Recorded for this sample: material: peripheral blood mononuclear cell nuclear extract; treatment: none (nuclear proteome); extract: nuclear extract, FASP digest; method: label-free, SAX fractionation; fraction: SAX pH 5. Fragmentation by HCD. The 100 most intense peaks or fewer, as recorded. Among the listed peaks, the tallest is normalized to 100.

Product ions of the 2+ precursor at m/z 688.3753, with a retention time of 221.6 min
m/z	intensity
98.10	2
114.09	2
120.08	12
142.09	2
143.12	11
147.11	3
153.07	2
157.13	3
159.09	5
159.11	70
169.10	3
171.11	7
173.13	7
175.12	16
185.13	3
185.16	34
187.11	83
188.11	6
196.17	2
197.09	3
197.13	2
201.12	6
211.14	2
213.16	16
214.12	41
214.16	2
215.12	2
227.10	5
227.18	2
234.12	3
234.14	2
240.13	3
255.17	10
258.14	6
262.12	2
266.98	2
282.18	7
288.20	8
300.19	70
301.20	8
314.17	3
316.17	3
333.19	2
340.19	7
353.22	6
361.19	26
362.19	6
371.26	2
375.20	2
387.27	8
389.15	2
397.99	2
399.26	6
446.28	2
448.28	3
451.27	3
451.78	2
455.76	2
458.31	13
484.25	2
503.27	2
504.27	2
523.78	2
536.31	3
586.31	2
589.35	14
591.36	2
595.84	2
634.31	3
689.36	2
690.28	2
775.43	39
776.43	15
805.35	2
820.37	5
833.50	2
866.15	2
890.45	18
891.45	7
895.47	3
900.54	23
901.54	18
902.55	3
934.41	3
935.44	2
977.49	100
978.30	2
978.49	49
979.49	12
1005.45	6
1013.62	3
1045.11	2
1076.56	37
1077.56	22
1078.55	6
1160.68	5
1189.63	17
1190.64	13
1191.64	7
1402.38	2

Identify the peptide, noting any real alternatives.
SVLVSDWMAVIR [0.99]

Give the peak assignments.
143.12	internal AV-CO
159.09	imm. W
159.11	a_2
169.10	b_2-H2O
171.11	internal AV
175.12	y_1
185.16	internal VL-CO
187.11	b_2
188.11	b_2 isotope
213.16	internal VL
282.18	b_3-H2O
288.20	y_2
300.19	b_3
301.20	b_3 isotope
371.26	a_4
387.27	y_3
399.26	b_4
458.31	y_4
586.31	y_10-H2O++
589.35	y_5
775.43	y_6
776.43	y_6 isotope
890.45	y_7
891.45	y_7 isotope
977.49	y_8
978.49	y_8 isotope
979.49	y_8 2nd isotope
1076.56	y_9
1077.56	y_9 isotope
1078.55	y_9 2nd isotope
1189.63	y_10
1190.64	y_10 isotope
1191.64	y_10 2nd isotope

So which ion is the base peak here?
The peak at m/z 977.49 is y_8: the last 8 residues (SDWMAVIR), charge 1+.

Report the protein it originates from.
Serine/threonine-protein phosphatase 1 regulatory subunit 10 (PPP1R10, Q96QC0), residues 134 to 145.

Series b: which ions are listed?
b2, b3 and b4.